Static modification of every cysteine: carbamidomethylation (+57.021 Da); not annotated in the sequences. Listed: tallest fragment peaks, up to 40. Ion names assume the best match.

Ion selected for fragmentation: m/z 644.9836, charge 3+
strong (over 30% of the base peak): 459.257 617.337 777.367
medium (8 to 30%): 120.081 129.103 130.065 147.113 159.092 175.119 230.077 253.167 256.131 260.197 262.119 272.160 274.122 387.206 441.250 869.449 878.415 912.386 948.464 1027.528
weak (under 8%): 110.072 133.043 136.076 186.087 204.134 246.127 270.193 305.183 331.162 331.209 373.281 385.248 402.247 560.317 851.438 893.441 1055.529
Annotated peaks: y1 = 175.119, y3 = 331.209, y4 = 402.247, y6 = 560.317, y7 = 617.337, y8 = 777.367, y9 = 878.415, b2 = 270.193, b8 = 869.449, b9 = 1055.529, b2-NH3 = 253.167, b8-H2O = 851.438, a9 = 1027.528, C(cam) immonium = 133.043, W immonium = 159.092
Best match: LRPQTEGSWTCGGTAGVR (confident)
Calculated mass: 1931.9272 Da; Error: +0.9 ppm; Explained intensity: 38%; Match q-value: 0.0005; Measured neutral mass: 1931.929 Da; Peptide ends: one end was not made by the enzyme

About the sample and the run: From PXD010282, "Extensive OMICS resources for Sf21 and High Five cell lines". The study covers Spodoptera frugiperda and Trichoplusia ni. Experimental condition: strain: Sf21; material: cells; extract: tryptic peptides, high pH reversed-phase prefractionated; method: MaxQuant Andromeda peak list, HCD FTMS. The peptides result from digestion with trypsin. Peaks come from MaxQuant's processed lists, in which most multiply charged fragments are given as 1+.